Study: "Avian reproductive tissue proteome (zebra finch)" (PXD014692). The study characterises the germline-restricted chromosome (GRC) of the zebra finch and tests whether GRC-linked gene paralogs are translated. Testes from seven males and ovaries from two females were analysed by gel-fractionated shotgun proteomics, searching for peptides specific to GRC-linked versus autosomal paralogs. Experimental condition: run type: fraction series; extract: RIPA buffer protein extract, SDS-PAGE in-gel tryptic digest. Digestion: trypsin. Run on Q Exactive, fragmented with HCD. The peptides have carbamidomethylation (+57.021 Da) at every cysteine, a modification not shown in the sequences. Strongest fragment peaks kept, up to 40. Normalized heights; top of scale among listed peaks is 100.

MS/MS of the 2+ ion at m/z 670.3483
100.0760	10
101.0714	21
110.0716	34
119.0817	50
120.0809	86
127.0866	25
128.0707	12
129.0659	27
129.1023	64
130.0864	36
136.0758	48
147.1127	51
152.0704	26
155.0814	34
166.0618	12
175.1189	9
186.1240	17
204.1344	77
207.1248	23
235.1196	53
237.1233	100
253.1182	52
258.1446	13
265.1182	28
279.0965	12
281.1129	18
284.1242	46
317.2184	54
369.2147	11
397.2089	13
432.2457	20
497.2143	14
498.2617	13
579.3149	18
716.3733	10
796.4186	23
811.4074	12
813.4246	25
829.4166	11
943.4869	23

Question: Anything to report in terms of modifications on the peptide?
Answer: No modification to report.

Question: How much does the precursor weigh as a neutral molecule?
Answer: Subtract 1.00728 from the m/z and multiply the result by 2: 1338.682 Da.

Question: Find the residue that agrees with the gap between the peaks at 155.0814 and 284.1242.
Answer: The peaks are 129.0428 apart, matching glutamate (E) with residue mass 129.0426.

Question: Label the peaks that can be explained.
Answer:
immonium F 120.08
a2 127.09
y1-H2O 129.10
y1-NH3 130.09
immonium Y 136.08
y1 147.11
b2 155.08
b3 284.12
a4 369.21
b4 397.21
y5-H2O 579.31
y8 796.42
b10 943.49

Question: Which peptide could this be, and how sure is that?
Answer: {"GPELFGAAVTYSK": 0.99}

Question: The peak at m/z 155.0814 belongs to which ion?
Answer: The ion b2 accounts for m/z 155.0814: the first 2 residues (GP), charge 1+.

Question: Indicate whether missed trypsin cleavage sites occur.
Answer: Missed sites: 0.